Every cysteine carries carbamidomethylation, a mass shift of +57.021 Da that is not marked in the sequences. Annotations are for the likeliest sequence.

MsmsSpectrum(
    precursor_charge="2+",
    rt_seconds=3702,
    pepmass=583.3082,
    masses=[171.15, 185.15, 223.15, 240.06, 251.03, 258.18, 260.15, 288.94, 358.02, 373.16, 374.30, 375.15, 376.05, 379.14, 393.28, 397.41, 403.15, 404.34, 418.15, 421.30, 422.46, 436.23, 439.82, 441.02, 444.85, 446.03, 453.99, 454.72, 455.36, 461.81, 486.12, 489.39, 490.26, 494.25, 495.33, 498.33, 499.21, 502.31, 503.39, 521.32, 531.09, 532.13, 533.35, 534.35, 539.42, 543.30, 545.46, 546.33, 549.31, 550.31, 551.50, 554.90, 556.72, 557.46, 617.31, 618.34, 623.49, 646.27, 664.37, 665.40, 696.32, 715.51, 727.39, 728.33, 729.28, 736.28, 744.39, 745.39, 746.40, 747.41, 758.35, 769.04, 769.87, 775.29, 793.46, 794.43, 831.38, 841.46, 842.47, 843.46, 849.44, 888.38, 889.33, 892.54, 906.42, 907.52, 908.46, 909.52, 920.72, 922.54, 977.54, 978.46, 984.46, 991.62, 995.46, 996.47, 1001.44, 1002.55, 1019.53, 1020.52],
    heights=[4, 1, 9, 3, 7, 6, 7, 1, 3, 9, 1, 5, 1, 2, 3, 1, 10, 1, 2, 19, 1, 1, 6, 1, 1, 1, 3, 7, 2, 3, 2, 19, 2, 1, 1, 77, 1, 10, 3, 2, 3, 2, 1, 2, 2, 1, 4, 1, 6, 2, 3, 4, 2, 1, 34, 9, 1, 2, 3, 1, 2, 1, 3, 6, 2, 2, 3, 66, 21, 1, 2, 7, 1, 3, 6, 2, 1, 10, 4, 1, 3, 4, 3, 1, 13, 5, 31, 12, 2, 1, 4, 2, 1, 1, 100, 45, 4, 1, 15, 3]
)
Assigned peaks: 995.46: y8 | 498.33: y8^2+ | 745.39: y6 | 996.47: y8 iso1 | 617.31: y5 | 908.46: y7 | 746.40: y6 iso1 | 489.39: y8-H2O^2+ | 421.30: b4 | 1019.53: b9 | 906.42: b8 | 909.52: y7 iso1 | 403.15: b4-H2O | 502.31: y4 | 618.34: y5 iso1 | 373.16: y3 or y6^2+ | 260.15: y2 | 454.72: y7^2+ | 728.33: y6-NH3 | 258.18: b3 | 793.46: b7 | 549.31: b5 | 907.52: b8 iso1 | 554.90: y9^2+ | 171.15: b2 | 1001.44: b9-H2O | 888.38: b8-H2O | 977.54: y8-H2O | 1020.52: b9 iso1 | 727.39: y6-H2O | 240.06: b3-H2O | 775.29: b7-H2O | 393.28: a4 | 664.37: b6 | 503.39: y4 iso1 | 729.28: y6-NH3 iso1 | 550.31: b5 iso1 | 794.43: b7 iso1 | 422.46: b4 iso1 | 404.34: b4-H2O iso1 | 665.40: b6 iso1
Suggested sequence: GISYQDEILK - 0.99
Modified residues: none | Chemical formula: C52H84N12O18 | Calculated mass: 1164.6027 Da | Intensity explained: 81% | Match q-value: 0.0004 | From protein: 50S ribosomal protein L6 (rpl6, Q601J9) | Residues: 161-170 | Species: Mesomycoplasma hyopneumoniae | Residues whose order the peaks leave open: none

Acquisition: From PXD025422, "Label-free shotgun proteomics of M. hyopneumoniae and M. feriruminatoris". Species listed for the study: Mesomycoplasma hyopneumoniae 232 and Mycoplasma feriruminatoris. Sample conditions: strain: 232; material: cells; medium: Hayflick medium without glucose with 0.5% sodium pyruvate; time: 48 h growth. Protein digestion was performed with trypsin. Mass spectrometer LTQ Orbitrap Velos, fragmentation CID. Low-resolution MS/MS; allow 0.5 m/z on fragment masses.